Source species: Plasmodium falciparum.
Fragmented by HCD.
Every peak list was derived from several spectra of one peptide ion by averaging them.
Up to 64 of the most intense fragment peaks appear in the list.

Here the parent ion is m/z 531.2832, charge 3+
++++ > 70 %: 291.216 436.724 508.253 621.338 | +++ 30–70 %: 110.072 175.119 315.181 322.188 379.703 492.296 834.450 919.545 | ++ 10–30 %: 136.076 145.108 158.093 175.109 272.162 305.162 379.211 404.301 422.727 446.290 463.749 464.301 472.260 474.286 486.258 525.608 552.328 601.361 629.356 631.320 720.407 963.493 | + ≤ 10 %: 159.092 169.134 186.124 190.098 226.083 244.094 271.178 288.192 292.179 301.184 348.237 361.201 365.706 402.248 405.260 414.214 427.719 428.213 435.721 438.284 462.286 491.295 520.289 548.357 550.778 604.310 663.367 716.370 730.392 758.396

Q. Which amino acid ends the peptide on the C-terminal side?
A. R, arginine.

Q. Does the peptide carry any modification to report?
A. Yes, the peptide carries an iTRAQ 4-plex tag on the N-terminus.

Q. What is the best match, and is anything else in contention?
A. [iTRAQ4plex]-FSIHENVLGEFR
ID confidence: 99%

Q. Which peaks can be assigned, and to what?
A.
  175.119 y(1)
  322.188 y(2)
  508.253 y(4)
  621.338 y(5)
  720.407 y(6)
  834.450 y(7)
  963.493 y(8)
  550.778 y(9)^2+
  292.179 b(1)
  379.211 b(2)
  492.296 b(3)
  629.356 b(4)
  315.181 b(4)^2+
  758.396 b(5)
  379.703 b(5)^2+
  436.724 b(6)^2+
  486.258 b(7)^2+
  158.093 y(1)-NH3
  305.162 y(2)-NH3
  604.310 y(5)-NH3
  361.201 b(2)-H2O
  474.286 b(3)-H2O
  427.719 b(6)-H2O^2+
  428.213 b(6)-NH3^2+
  464.301 a(3)
  601.361 a(4)
  730.392 a(5)
  525.608 prec-NH3^3+
  226.083 int. EN-H2O
  244.094 int. EN
  110.072 immonium H
  145.108 cleaved tag

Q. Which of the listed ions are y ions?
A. y1, y2, y4, y5, y6, y7, y8 and y9.